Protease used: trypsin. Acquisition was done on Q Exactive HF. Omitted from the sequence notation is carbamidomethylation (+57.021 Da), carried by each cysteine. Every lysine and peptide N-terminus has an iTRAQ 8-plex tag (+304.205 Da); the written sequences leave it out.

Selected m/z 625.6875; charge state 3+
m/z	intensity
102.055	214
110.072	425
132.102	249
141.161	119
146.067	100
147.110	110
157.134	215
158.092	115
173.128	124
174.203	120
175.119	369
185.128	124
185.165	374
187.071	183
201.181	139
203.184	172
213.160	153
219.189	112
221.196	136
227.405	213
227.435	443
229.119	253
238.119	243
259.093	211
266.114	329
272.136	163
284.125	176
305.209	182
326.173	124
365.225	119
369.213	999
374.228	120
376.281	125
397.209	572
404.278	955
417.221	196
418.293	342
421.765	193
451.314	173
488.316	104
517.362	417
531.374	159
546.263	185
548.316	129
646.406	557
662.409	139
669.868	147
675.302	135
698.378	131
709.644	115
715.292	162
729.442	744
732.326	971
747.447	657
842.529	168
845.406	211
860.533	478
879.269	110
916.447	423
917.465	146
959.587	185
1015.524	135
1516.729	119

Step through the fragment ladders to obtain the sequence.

With m/z 625.6875 and charge 3+, the precursor has a neutral mass of 1874.041 Da.

The y-ion series, read from the C-terminus, with a start of 19.018 (water plus a proton):
y1 175.119: +156.101 = R
y3 417.221: +242.102 = tentatively N + Q, order unknown
y4 546.263: +129.042 = E
y5 675.302: +129.039 = E
y6 732.326: +57.024 = G
y7 845.406: +113.080 = L/I
y8 916.447: +71.041 = A
y9 1015.524: +99.077 = V
Last y -> MH+ (whole peptide): 859.52 = a gap of unknown composition

b series (read from the N-terminus; start 1.007, a proton):
b1 404.278: +403.271 = V with the terminal +304.21
b2 517.362: +113.084 = L/I
b3 646.406: +129.044 = E
b4 747.447: +101.041 = T
b5 860.533: +113.086 = L/I

So far the sequence reads VLETLVALGEE(242.102 Da)R, with masses in place of the unread parts. Leu and Ile weigh the same, so both are written L.

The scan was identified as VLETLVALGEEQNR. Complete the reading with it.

QN accounts for the 242.102 gap (calc. 242.102).
Peptide mass: 1874.042 Da (calculated).

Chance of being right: 99%
Identified fragments:
m/z 732.326: y6
m/z 404.278: b1
m/z 729.442: b4-H2O
m/z 747.447: b4
m/z 646.406: b3
m/z 860.533: b5
m/z 916.447: y8
m/z 517.362: b2
m/z 185.165: LV-CO internal
m/z 175.119: y1
m/z 157.134: AL-CO internal
m/z 102.055: immonium E
m/z 259.093: EE internal
m/z 845.406: y7
m/z 417.221: y3
m/z 546.263: y4
m/z 187.071: GE internal
m/z 842.529: b5-H2O
m/z 272.136: y2-NH3
m/z 715.292: y6-NH3
m/z 213.160: LV internal
m/z 1015.524: y9
m/z 675.302: y5
m/z 376.281: a1
m/z 185.128: AL internal
m/z 158.092: y1-NH3